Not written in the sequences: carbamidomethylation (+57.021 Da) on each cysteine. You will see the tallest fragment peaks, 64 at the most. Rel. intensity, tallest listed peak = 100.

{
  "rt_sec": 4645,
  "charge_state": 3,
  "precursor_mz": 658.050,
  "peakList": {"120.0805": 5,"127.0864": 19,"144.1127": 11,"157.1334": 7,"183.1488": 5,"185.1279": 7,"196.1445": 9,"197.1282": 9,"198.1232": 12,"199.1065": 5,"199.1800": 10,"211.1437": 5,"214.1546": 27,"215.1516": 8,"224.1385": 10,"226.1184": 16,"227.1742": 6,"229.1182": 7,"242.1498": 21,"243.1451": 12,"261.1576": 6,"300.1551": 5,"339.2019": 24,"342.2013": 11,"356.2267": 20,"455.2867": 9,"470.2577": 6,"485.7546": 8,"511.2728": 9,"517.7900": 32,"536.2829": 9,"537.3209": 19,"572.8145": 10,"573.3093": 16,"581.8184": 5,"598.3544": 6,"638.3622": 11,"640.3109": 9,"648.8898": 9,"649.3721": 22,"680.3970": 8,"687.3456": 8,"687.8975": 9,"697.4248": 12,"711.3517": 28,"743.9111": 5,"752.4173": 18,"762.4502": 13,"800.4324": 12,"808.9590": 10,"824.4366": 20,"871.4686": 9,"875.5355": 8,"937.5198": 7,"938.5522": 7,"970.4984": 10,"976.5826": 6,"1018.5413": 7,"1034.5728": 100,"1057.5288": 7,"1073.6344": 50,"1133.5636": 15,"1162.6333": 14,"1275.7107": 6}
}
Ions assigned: {"a(1)": 144.11, "int. AL-28": 157.13, "int. PL-28": 183.15, "int. AL": 185.13, "int. LI-28": 199.18, "int. PL": 211.14, "int. LQ-28": 214.15, "a(2)": 215.15, "b(2)-17": 226.12, "int. LI": 227.17, "int. EV": 229.12, "int. LQ": 242.15, "b(2)": 243.15, "b(3)-17": 339.20, "int. IEV": 342.20, "b(3)": 356.23, "int. LIEV": 455.29, "int. EVLQ": 470.26, "y(4)": 511.27, "y(9)^2+": 517.79, "y(10)-18^2+": 572.81, "y(10)-17^2+": 573.31, "y(10)^2+": 581.82, "b(5)": 598.35, "y(11)^2+": 638.36, "y(5)": 640.31, "b(6)-17": 680.40, "y(12)^2+": 687.90, "b(6)": 697.42, "y(6)": 711.35, "y(13)^2+": 752.42, "y(14)^2+": 808.96, "y(7)": 824.44, "y(8)": 937.52, "y(9)": 1034.57, "y(10)": 1162.63, "y(11)": 1275.71}
Peptide matches:
  K(+43.01)ALIEVLQPLIAEHQAR (confidence 80%)
  (+43.01)-KALIEVLQPLIAEHQAR (confidence 10%)
Too few site-determining ions to place the modification firmly.
Source protein: Tryptophan--tRNA ligase, cytoplasmic (WARS1, P23381)
Organism: Homo sapiens

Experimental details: The origin of the sample is Homo sapiens. Conditions of this sample: material: colon biopsy tissue; clinical group: severe ulcerative colitis; treatment: none (no infliximab history). The digest was prepared with trypsin. The peptide ions were fragmented by HCD; the mass spectrometer was Orbitrap Exploris 480.